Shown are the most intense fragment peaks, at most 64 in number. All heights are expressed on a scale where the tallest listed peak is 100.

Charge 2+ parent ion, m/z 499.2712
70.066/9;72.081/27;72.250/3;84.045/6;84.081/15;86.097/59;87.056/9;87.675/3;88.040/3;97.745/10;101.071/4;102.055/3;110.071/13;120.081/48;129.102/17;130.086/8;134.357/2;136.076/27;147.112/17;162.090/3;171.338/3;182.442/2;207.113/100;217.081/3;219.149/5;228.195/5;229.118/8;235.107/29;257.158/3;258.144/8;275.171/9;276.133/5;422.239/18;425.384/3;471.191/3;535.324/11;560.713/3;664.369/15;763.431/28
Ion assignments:
147.11 → y1
275.17 → y2
422.24 → y3
535.32 → y4
664.37 → y5
763.43 → y6
235.11 → b2
129.10 → y1-H2O
130.09 → y1-NH3
257.16 → y2-H2O
258.14 → y2-NH3
207.11 → a2
229.12 → int VE
276.13 → int FQ
72.08 → imm V
84.05 → imm E-H2O
84.08 → imm K-NH3
86.10 → imm L/I
101.07 → imm Q
102.06 → imm E
120.08 → imm F
Candidate sequences:
#1 SFVEIFQK (99%)
Intensity explained: 80%
Bonds covered: 6 of 7
Observed mass: 996.528 Da
Order not shown by the fragments: S1-F2

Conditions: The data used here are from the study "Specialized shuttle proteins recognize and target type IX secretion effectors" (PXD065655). Sampled organism(s): Flavobacterium johnsoniae. The sample: strain: CJ1827 (streptomycin-resistant derivative of ATCC 17061); material: cell lysate; medium: Casitone Yeast Extract (CYE); extract: anti-GFP co-immunoprecipitation after DSSO cross-linking. The peptides come from proteins digested with trypsin. Which instrument? Q Exactive Plus. The software merged each recognised isotope cluster into one peak at charge 1.